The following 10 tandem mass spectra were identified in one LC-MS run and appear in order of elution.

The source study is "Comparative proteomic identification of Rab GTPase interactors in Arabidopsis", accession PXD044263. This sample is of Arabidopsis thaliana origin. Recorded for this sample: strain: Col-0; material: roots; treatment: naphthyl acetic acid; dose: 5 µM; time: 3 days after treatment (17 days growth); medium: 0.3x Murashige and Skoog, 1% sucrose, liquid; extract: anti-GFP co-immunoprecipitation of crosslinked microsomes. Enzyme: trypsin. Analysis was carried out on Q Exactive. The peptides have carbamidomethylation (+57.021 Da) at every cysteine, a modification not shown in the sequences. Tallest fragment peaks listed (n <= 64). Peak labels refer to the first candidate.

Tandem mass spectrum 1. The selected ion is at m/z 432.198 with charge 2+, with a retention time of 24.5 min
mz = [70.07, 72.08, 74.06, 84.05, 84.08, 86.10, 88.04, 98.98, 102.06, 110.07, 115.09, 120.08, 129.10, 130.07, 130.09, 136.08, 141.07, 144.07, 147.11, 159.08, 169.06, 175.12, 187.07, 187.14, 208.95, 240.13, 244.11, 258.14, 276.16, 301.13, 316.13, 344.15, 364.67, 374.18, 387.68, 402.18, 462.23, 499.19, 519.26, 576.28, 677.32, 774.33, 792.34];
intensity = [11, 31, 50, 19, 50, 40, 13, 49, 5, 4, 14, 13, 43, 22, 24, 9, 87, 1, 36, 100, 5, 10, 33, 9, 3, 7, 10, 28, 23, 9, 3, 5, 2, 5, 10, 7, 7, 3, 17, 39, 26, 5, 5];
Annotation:
m/z 84.08: imm K-17
m/z 74.06: imm T
m/z 129.10: y1-18
m/z 576.28: y5
m/z 147.11: y1
m/z 187.07: b2
m/z 258.14: y2-18
m/z 677.32: y6
m/z 130.09: y1-17
m/z 276.16: y2
m/z 84.05: imm E-18
m/z 519.26: y4
m/z 88.04: imm D
m/z 387.68: y7-18^2
m/z 301.13: internal GGW
m/z 402.18: internal TGGW
m/z 462.23: y3
m/z 169.06: b2-18
m/z 792.34: y7
m/z 102.06: imm E
m/z 774.33: y7-18
Putative peptide: ADTGGWEK
Assignment confidence: 0.99
Other candidates: none found
Mods: none; Share of listed intensity explained: 51%; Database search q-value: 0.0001

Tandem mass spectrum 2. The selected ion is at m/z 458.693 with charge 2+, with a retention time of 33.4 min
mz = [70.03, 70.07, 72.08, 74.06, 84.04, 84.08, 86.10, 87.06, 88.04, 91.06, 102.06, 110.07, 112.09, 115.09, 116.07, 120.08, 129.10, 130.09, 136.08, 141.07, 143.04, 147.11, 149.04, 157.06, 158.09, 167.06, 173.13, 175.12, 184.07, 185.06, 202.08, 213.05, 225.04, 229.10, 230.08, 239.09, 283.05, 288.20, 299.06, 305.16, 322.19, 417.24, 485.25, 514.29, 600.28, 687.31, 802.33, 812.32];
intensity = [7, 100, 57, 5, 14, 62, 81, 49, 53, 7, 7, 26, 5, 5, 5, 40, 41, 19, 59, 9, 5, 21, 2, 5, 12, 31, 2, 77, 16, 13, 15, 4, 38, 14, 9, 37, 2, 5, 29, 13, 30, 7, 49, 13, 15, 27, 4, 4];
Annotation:
m/z 175.12: y1
m/z 136.08: imm Y
m/z 88.04: imm D
m/z 485.25: y3
m/z 87.06: a1
m/z 120.08: imm F
m/z 322.19: y2
m/z 687.31: y5
m/z 600.28: y4
m/z 202.08: a2
m/z 305.16: y2-17
m/z 158.09: y1-17
m/z 230.08: b2
m/z 112.09: imm R-17
m/z 213.05: b2-17
m/z 802.33: y6
Putative peptide: NDSDYFR
Assignment confidence: 0.99
Other candidates: none found
Mods: none; Share of listed intensity explained: 40%; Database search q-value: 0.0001

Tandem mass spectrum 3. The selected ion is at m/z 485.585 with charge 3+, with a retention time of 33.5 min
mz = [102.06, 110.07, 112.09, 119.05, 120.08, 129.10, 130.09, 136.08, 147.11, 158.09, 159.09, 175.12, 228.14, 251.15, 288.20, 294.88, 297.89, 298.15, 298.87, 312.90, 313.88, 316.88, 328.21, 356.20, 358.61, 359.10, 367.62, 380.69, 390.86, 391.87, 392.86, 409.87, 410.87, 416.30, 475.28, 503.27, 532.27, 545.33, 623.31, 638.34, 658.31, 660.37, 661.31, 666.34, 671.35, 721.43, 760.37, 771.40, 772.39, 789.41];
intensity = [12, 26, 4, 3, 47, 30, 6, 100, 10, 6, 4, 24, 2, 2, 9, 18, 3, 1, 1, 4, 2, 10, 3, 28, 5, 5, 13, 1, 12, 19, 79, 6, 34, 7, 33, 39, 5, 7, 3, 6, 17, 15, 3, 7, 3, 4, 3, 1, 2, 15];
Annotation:
m/z 136.08: imm Y
m/z 120.08: imm F
m/z 503.27: b4
m/z 475.28: a4
m/z 129.10: y1-18
m/z 356.20: b3
m/z 660.37: y5
m/z 789.41: y6
m/z 102.06: imm E
m/z 147.11: y1
m/z 545.33: y4
m/z 666.34: b5
m/z 416.30: y3
m/z 130.09: y1-17
m/z 638.34: a5
m/z 409.87: y9^3
m/z 112.09: imm R-17
m/z 328.21: a3
m/z 228.14: b2
m/z 772.39: y6-17
m/z 771.40: y6-18
Putative peptide: RAQFYEDEIRK
Assignment confidence: 0.99
Other candidates: none found
Mods: none; Share of listed intensity explained: 54%; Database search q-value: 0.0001

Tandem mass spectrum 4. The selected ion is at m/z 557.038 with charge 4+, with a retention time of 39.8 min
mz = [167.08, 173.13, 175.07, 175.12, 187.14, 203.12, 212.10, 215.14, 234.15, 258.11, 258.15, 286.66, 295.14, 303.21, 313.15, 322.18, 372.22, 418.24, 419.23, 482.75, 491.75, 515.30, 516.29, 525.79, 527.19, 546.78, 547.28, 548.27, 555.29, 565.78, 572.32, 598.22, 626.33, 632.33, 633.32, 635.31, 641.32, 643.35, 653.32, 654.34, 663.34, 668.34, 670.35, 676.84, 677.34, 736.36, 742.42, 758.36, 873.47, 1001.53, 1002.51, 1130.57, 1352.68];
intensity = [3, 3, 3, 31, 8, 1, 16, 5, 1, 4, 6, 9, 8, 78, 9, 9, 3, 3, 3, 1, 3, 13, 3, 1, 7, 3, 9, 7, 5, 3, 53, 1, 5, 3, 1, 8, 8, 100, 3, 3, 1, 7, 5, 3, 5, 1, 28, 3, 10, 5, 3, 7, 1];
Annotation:
m/z 643.35: y6
m/z 303.21: y2
m/z 572.32: y5
m/z 175.12: y1
m/z 742.42: y7
m/z 212.10: internal PN
m/z 515.30: y4
m/z 873.47: y8
m/z 313.15: b3-18
m/z 286.66: y5^2
m/z 322.18: y6^2
m/z 187.14: internal TI-28
m/z 641.32: b12^2
m/z 1130.57: y11
m/z 668.34: b13-17^2
m/z 258.15: y4^2
m/z 555.29: y5-17
m/z 670.35: b6
m/z 1001.53: y10
m/z 215.14: internal TI
m/z 626.33: y6-17
m/z 258.11: internal EGA
m/z 676.84: b13^2
m/z 418.24: y3
m/z 491.75: b9^2
m/z 175.07: a2
m/z 565.78: y11^2
m/z 632.33: y18^3
m/z 653.32: b6-17
m/z 1352.68: b13
m/z 482.75: b9-18^2
Putative peptide: DSKKPNPNTIEGAMVAGPDKR
Assignment confidence: 0.99
Other candidates: none found
Mods: none; Share of listed intensity explained: 85%; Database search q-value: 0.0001

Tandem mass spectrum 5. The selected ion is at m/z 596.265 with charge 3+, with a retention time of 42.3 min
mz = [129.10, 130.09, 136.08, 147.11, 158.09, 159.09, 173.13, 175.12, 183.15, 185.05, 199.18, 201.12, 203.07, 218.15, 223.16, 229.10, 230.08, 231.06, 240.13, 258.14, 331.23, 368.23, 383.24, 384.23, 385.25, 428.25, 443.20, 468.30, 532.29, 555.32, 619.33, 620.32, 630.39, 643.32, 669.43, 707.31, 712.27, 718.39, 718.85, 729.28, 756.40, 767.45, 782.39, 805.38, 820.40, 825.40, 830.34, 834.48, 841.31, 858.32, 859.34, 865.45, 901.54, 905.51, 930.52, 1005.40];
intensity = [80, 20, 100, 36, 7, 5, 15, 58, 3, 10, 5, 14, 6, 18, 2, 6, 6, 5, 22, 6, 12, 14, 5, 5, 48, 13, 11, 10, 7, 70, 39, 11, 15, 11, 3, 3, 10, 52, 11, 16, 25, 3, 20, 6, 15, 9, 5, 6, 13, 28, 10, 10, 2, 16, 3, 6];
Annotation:
m/z 136.08: imm Y
m/z 555.32: y5-64
m/z 175.12: y1
m/z 718.39: y6-64
m/z 385.25: y3
m/z 619.33: y5
m/z 858.32: b8
m/z 782.39: y6
m/z 729.28: b7
m/z 368.23: y3-17
m/z 841.31: b8-17
m/z 443.20: internal DGRN
m/z 865.45: y7-64
m/z 712.27: b7-17
m/z 468.30: y4-64
m/z 532.29: y4
m/z 158.09: y1-17
m/z 1005.40: b9
m/z 230.08: internal GDG
m/z 830.34: a8
Putative peptide: NGDGRNDEFYSM[Oxidation]PLR
Assignment confidence: 0.98
Other candidates: none found
Mods: oxidation on M12; Share of listed intensity explained: 55%; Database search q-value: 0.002

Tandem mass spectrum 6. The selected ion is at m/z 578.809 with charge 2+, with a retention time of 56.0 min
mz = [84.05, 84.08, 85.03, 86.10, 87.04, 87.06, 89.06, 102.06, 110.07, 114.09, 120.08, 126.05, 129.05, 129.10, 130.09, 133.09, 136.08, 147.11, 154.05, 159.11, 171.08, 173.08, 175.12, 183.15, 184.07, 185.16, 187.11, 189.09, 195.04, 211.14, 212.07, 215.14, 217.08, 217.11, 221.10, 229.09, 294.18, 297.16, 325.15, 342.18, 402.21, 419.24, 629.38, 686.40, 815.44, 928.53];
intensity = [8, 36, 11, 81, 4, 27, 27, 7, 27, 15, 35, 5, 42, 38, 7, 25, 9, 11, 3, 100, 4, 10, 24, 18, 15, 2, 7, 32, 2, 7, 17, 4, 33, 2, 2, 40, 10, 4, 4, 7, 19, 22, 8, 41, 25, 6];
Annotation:
m/z 86.10: imm L/I
m/z 686.40: y6
m/z 229.09: b2
m/z 120.08: imm F
m/z 87.06: a1
m/z 815.44: y7
m/z 175.12: y1
m/z 419.24: y3
m/z 402.21: y3-17
m/z 183.15: internal PI-28
m/z 212.07: b2-17
m/z 84.05: imm E-18
m/z 629.38: y5
m/z 102.06: imm E
m/z 342.18: b3
m/z 211.14: internal PI
m/z 928.53: y8
m/z 325.15: b3-17
Putative peptide: NNLEGPIPFR
Assignment confidence: 0.99
Other candidates: none found
Mods: none; Share of listed intensity explained: 45%; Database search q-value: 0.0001

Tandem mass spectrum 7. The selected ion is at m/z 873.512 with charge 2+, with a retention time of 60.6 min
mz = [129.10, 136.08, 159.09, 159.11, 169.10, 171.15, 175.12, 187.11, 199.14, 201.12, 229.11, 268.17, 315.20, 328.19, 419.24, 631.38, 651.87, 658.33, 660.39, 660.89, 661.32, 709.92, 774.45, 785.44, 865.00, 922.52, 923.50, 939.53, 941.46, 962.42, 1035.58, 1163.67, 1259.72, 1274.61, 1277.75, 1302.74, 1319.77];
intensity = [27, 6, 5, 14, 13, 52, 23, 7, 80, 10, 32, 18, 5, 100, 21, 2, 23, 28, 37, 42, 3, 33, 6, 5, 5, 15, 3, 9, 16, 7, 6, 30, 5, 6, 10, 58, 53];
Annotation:
m/z 328.19: b3
m/z 199.14: b2
m/z 1302.74: y11-17
m/z 1319.77: y11
m/z 171.15: a2
m/z 660.39: y11^2
m/z 709.92: y12^2
m/z 651.87: y11-17^2
m/z 175.12: y1
m/z 419.24: y3
m/z 268.17: internal VPA
m/z 169.10: internal PA
m/z 939.53: y7
m/z 1035.58: y8-17
m/z 865.00: precursor-17^2
m/z 785.44: y6-17
Putative peptide: VVEVPAVIHLNRPFR
Assignment confidence: 0.90
Other candidates: none found
Mods: none; Share of listed intensity explained: 66%; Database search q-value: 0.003

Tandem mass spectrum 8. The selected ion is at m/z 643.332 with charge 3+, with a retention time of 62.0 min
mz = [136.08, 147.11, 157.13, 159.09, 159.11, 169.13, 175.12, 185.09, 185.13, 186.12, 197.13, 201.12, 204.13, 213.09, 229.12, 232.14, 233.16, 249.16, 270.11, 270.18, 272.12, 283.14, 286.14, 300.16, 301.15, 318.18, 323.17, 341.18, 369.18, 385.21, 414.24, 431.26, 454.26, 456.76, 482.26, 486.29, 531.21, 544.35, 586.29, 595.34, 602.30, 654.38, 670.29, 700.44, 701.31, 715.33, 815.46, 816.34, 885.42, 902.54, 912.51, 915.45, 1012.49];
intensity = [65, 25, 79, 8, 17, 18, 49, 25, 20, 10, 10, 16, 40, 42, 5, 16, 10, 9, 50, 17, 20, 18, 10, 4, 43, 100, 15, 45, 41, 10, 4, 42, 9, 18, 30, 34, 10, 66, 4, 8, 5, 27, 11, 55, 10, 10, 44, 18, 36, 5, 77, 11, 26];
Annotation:
m/z 318.18: y3
m/z 157.13: a2
m/z 912.51: y9
m/z 544.35: y5
m/z 700.44: y7
m/z 270.11: internal PDG
m/z 815.46: y8
m/z 301.15: y3-17
m/z 213.09: internal PD
m/z 431.26: y4
m/z 369.18: internal PDGV
m/z 204.13: y2
m/z 885.42: b9
m/z 482.26: internal PDGVL
m/z 147.11: y1
m/z 185.09: internal PD-28
m/z 272.12: internal DGV
m/z 185.13: b2
m/z 456.76: y9^2
m/z 270.18: internal GVL
m/z 201.12: internal LD-28
m/z 286.14: internal DLG
m/z 385.21: internal DGVL
m/z 186.12: y2-18
m/z 715.33: b7
m/z 229.12: internal LD
m/z 300.16: b3
m/z 414.24: y4-17
Putative peptide: ALDDGKDLGMPDGVLINGK
Assignment confidence: 0.99
Other candidates: none found
Mods: none; Share of listed intensity explained: 67%; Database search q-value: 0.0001

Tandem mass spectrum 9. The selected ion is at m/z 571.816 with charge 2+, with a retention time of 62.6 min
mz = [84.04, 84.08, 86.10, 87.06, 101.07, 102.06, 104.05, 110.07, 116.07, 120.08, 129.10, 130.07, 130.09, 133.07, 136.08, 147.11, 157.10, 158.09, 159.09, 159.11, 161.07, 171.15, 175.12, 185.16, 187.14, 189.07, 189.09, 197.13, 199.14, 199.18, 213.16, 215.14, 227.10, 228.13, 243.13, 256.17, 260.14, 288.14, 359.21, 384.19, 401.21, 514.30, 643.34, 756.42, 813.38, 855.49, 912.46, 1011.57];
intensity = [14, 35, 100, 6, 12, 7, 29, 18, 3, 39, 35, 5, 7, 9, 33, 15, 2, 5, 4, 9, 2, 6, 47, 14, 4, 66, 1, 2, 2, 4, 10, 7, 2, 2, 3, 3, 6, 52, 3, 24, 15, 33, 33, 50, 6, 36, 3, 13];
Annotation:
m/z 86.10: imm L/I
m/z 189.07: b2
m/z 288.14: b3
m/z 756.42: y6
m/z 175.12: y1
m/z 855.49: y7
m/z 129.10: internal GV-28
m/z 643.34: y5
m/z 514.30: y4
m/z 104.05: imm M
m/z 384.19: y3-17
m/z 401.21: y3
m/z 84.04: imm E-18
m/z 185.16: internal VI-28
m/z 1011.57: y9
m/z 213.16: internal VI
m/z 102.06: imm E
m/z 215.14: internal IE-28
m/z 260.14: a3
m/z 171.15: internal VV-28
m/z 158.09: y1-17
m/z 243.13: internal IE
m/z 256.17: internal GVV
m/z 227.10: internal PE
m/z 161.07: a2
m/z 157.10: internal GV
m/z 199.14: internal VV
Putative peptide: MGVVIELPER
Assignment confidence: 0.99
Other candidates: none found
Mods: none; Share of listed intensity explained: 74%; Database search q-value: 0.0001

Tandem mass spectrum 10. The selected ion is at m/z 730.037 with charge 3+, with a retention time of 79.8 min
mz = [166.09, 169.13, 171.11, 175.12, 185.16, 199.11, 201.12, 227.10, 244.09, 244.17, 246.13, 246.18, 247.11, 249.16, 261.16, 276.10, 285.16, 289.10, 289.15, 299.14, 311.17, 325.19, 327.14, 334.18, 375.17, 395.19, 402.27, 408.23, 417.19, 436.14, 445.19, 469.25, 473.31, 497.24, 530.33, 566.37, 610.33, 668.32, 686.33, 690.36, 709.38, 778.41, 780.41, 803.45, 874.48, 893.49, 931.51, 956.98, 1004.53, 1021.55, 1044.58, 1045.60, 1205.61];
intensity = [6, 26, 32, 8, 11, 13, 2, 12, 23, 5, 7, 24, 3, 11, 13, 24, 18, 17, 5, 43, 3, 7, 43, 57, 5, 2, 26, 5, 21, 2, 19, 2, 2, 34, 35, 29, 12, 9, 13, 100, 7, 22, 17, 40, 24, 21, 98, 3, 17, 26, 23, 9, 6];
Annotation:
m/z 690.36: y7
m/z 931.51: y10
m/z 334.18: b3
m/z 327.14: internal YY
m/z 299.14: internal YY-28
m/z 803.45: y8
m/z 530.33: y6
m/z 497.24: b4
m/z 171.11: b2
m/z 402.27: y4
m/z 246.18: y2
m/z 276.10: internal M[Oxidation]Q
m/z 874.48: y9
m/z 1044.58: y11
m/z 285.16: internal GAGV
m/z 289.10: internal QC
m/z 610.33: b5
m/z 709.38: b6
m/z 375.17: internal VM[Oxidation]Q
m/z 247.11: internal VM[Oxidation]
m/z 473.31: y5
m/z 436.14: internal M[Oxidation]QC
Putative peptide: AVYYIVM[Oxidation]QCLGAICGAGVVK
Assignment confidence: 0.99
Other candidates: none found
Mods: oxidation on M7; Share of listed intensity explained: 64%; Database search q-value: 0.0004
Likely also present: ENPVQLMQLFNK, 2+, precursor 730.88. Ions: b2 244.09, y3 408.23, y6 780.41, y7 893.49, y8 1021.55